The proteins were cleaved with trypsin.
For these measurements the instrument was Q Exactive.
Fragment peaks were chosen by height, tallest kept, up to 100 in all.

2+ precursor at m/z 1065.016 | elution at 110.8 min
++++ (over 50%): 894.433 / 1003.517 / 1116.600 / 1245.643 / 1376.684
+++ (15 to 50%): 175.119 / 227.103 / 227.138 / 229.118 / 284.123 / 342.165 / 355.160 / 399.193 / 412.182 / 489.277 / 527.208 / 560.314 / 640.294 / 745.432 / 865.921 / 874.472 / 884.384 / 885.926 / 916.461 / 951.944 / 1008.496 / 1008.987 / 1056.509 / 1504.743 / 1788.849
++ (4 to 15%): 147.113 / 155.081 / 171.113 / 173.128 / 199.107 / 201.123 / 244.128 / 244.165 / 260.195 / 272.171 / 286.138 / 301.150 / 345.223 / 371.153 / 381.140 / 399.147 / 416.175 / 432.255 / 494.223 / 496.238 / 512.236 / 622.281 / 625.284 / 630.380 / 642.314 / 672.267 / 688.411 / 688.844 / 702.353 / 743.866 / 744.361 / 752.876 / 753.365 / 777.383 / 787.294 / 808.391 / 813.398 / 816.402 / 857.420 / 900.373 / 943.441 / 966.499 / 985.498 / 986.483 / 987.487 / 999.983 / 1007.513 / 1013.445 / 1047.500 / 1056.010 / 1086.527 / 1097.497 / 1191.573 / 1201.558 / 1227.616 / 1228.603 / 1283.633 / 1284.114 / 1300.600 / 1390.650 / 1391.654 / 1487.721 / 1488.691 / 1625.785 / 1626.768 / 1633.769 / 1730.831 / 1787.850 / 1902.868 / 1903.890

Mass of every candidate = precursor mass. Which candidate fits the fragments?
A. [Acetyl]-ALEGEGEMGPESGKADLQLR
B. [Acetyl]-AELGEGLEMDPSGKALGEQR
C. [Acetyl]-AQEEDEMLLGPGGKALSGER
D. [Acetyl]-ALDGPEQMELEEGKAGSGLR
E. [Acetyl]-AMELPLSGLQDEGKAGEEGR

Option D, [Acetyl]-ALDGPEQMELEEGKAGSGLR.

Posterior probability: 99%
Assignments:
int. GP: 155.081
int. GL: 171.113
y1: 175.119
int. PE-CO: 199.107
int. LD-CO: 201.123
int. PE: 227.103
b2: 227.138
int. LD: 229.118
int. GPE: 284.123
int. LDG: 286.138
b3: 342.165
y3: 345.223
int. PEQ: 355.160
int. DGPE: 399.147
b4: 399.193
int. GPEQ: 412.182
y4: 432.255
y5: 489.277
b5: 496.238
y6: 560.314
b6: 625.284
y7: 688.411
y13++: 688.844
y14-H2O++: 743.866
y14-NH3++: 744.361
y8: 745.432
y14++: 752.876
y15-H2O++: 808.391
y16++: 865.921
y9: 874.472
b8: 884.384
y17-NH3++: 885.926
y17++: 894.433
y18-NH3++: 943.441
y18++: 951.944
y10-H2O: 985.498
y10-NH3: 986.483
y10-NH3 M+1: 987.487
y19-NH3++: 999.983
y10: 1003.517
y19++: 1008.496
p-H2O++: 1056.010
p-NH3++: 1056.509
y11: 1116.600
y12-H2O: 1227.616
y12-NH3: 1228.603
y12: 1245.643
y13: 1376.684
y14-NH3: 1487.721
y14: 1504.743
y15: 1633.769
y16: 1730.831
y17: 1787.850
y17 M+1: 1788.849
y18: 1902.868